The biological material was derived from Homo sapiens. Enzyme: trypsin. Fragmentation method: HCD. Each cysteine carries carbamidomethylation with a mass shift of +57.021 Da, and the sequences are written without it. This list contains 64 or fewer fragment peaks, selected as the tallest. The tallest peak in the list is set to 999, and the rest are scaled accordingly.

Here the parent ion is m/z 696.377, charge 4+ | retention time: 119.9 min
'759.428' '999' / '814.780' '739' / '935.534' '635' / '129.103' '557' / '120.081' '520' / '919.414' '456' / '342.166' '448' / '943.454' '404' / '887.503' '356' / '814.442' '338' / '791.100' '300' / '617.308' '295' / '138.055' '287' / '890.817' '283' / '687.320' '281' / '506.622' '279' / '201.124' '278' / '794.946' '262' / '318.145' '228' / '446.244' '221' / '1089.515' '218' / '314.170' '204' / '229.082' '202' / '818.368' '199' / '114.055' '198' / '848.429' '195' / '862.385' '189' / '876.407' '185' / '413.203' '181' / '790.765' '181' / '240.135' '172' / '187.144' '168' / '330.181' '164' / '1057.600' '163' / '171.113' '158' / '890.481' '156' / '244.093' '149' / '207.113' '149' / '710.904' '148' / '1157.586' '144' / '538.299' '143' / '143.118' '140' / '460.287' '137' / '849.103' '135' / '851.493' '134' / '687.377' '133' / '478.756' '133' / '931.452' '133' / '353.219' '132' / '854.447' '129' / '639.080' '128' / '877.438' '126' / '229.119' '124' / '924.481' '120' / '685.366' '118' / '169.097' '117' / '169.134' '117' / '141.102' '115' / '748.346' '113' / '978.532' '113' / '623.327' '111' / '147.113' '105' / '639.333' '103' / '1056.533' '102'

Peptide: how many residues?
The peptide has 25 residues.

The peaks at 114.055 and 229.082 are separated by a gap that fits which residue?
Delta = 115.027; match: aspartate (D) (residue mass 115.027).

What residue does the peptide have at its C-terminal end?
That is lysine (K).

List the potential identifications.
* (+42.01)-ADLANEEKPAIAPPVFVFQKDKGQK	99%

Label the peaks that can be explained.
114.055 [b1] | 120.081 [imm. F] | 129.103 [y1-H2O] | 147.113 [y1] | 229.082 [b2] | 314.170 [a3] | 342.166 [b3] | 353.219 [internal PAIA] | 413.203 [b4] | 460.287 [y4] | 506.622 [y13+++] | 710.904 [y12++] | 759.428 [y13++] | 790.765 [y21+++] | 791.100 [y21+++ iso1] | 794.946 [y14++] | 814.442 [y22+++] | 814.780 [y22+++ iso1] | 851.493 [y15++] | 890.481 [y24+++] | 890.817 [y24+++ iso1] | 935.534 [y17++] | 978.532 [y8]

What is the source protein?
Ran-binding protein 3 (RANBP3, Q9H6Z4), residues 2 to 26.